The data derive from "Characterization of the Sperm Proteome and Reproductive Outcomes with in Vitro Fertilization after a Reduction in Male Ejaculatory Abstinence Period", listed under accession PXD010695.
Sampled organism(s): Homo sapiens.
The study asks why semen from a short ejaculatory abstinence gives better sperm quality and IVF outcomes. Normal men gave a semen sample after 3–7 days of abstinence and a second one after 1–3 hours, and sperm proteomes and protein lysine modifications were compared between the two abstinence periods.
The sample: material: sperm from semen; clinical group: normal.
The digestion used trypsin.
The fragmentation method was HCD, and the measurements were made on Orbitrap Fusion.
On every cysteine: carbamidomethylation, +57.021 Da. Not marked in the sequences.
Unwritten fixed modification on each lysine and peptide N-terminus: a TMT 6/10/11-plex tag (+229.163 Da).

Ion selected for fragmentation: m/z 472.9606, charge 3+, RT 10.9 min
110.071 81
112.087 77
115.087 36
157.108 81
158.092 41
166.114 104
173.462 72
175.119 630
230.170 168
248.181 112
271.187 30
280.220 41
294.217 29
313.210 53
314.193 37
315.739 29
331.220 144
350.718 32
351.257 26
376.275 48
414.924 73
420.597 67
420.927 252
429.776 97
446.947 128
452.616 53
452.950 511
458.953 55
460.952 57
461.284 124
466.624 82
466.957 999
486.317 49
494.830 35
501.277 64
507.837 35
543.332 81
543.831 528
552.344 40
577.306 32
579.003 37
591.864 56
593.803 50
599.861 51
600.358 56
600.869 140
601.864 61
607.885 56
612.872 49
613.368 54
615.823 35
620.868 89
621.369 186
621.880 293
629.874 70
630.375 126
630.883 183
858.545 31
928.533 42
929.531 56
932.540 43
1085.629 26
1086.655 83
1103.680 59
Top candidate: KAAELDRR [very strong, 98%]
Mods: only the fixed ones | Calculated mass: 1415.8614 Da | Share of listed intensity explained: 50% | Cleavages seen: 5 of 7 | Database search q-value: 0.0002 | Species: Homo sapiens | Observed mass: 1415.860 Da | Order taken from the database: A2-E4
Fragment assignments:
ion	m/z
y1	175.12
y2	331.22
y2++	166.11
b1++	294.22
b4	858.55
b4++	429.78
b5++	486.32
b6	1086.66
b6++	543.83
b7++	621.88
y1-H2O	157.11
y1-NH3	158.09
y2-H2O	313.21
y2-NH3	314.19
b7-H2O++	612.87
b7-NH3++	613.37
precursor-H2O+++	466.96
imm(R-NH3)	112.09
cleaved tag	230.17